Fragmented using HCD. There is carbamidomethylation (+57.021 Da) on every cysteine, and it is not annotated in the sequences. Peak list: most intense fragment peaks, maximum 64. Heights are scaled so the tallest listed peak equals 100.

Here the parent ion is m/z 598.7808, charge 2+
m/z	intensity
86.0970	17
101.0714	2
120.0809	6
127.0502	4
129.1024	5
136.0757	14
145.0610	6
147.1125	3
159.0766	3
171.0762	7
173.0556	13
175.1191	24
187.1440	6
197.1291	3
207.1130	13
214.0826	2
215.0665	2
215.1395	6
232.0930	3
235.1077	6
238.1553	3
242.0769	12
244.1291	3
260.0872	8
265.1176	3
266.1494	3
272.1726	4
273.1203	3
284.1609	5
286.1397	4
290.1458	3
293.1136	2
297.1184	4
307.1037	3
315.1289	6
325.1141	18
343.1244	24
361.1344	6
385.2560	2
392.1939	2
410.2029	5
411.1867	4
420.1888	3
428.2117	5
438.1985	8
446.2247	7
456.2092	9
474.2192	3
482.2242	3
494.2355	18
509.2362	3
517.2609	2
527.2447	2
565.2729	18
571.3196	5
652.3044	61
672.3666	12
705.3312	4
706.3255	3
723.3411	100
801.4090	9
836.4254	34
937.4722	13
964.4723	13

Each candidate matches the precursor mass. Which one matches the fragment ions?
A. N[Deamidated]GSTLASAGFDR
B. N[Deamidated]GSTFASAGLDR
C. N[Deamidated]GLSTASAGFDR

A; N[Deamidated]GSTLASAGFDR. Matched b and y ions: 12 for A, 7 for B and 10 for C.

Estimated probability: 0.99
Interpreted peaks: 175.1191 -> y1+ | 290.1458 -> y2+ | 494.2355 -> y4+ | 565.2729 -> y5+ | 652.3044 -> y6+ | 723.3411 -> y7+ | 836.4254 -> y8+ | 937.4722 -> y9+ | 173.0556 -> b2+ | 260.0872 -> b3+ | 361.1344 -> b4+ | 474.2192 -> b5+ | 273.1203 -> y2-NH3+ | 420.1888 -> y3-NH3+ | 705.3312 -> y7-H2O+ | 410.2029 -> y8-NH3++ | 242.0769 -> b3-H2O+ | 343.1244 -> b4-H2O+ | 456.2092 -> b5-H2O+ | 527.2447 -> b6-H2O+ | 145.0610 -> a2+ | 232.0930 -> a3+ | 446.2247 -> a5+ | 159.0766 -> AS internal | 187.1440 -> TL-CO internal | 197.1291 -> TL-H2O internal | 215.1395 -> TL internal | 86.0970 -> imm. L/I | 120.0809 -> imm. F